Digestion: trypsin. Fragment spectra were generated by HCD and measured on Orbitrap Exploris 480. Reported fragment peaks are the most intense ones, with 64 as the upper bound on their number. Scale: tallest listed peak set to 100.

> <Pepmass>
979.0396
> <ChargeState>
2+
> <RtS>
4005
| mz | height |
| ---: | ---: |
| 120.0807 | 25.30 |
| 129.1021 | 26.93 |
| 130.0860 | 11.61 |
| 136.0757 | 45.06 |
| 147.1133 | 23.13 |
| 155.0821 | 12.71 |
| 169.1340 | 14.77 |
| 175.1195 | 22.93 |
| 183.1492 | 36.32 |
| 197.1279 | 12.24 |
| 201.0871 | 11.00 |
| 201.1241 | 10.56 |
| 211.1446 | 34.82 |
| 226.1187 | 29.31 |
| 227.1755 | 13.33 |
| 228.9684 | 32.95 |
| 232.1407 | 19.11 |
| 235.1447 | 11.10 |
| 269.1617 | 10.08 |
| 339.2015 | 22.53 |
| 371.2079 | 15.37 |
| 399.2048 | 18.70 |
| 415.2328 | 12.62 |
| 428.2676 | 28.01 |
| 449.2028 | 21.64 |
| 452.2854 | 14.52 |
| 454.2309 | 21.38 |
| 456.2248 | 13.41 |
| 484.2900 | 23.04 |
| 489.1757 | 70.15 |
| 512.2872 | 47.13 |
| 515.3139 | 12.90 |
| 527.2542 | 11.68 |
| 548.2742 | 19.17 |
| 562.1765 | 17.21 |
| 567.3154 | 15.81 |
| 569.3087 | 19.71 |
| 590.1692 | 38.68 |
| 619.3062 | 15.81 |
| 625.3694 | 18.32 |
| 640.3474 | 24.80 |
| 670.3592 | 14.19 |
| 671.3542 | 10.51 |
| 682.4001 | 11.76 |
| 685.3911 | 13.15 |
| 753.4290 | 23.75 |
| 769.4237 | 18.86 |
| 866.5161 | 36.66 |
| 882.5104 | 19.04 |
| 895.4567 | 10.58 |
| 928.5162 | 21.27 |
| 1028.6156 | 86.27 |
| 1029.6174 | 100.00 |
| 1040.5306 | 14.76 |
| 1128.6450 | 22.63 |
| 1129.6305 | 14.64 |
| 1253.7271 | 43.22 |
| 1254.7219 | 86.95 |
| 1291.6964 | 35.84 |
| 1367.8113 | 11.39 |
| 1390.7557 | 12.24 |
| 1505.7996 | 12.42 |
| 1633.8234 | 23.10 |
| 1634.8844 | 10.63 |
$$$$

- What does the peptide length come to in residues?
  Length: 19 residues.

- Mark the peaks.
  136.0757: imm(Y), 175.1195: y1, 183.1492: a2, 211.1446: b2, 232.1407: y2, 339.2015: int. PIQ, 428.2676: y4, 452.2854: b4, 454.2309: int. PIQD, 567.3154: b5, 685.3911: y7, 928.5162: y10, 1128.6450: y12, 1291.6964: y13, 1390.7557: y14, 1505.7996: y15, 1633.8234: y16

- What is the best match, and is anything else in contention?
  IPIQDVYSISGVGTVPVGR (confidence 99%)